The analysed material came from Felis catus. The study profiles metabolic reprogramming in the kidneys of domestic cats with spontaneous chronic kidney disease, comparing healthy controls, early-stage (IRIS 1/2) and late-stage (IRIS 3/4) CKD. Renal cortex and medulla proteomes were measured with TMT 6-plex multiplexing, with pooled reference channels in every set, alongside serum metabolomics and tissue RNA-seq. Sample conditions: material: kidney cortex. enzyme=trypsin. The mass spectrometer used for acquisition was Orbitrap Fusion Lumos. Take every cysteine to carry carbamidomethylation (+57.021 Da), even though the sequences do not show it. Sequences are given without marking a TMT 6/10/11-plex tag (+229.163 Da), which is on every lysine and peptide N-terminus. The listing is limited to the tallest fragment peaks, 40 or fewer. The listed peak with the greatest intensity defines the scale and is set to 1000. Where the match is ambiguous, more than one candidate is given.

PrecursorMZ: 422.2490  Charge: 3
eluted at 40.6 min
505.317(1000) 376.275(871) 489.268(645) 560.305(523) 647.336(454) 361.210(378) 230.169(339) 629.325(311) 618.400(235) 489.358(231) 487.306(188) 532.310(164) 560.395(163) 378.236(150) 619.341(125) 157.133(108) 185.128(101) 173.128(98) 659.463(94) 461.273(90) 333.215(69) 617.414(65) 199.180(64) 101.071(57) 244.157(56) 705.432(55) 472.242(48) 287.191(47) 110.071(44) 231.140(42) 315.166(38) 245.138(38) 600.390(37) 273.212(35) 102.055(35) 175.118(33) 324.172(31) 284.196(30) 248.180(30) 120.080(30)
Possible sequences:
#1 MQASIEK: secure
Formula: C49[13C]8H99N11[15N]2O16S | Protein: Nucleophosmin (NPM1, A0ABI7YET5) | Protein's organism: Felis catus
Annotation: 101.07 imm Q | 102.06 imm E | 230.17 intact tag | 244.16 y2-H2O 2+ | 333.22 a1 | 361.21 b1 | 376.28 y1 | 461.27 a2 | 472.24 b2-NH3 | 487.31 y2-H2O | 489.27 b2 | 505.32 y2 | 532.31 a3 | 560.31 b3 | 600.39 y3-H2O | 618.40 y3 | 619.34 a4 | 629.33 b4-H2O | 647.34 b4 | 705.43 y4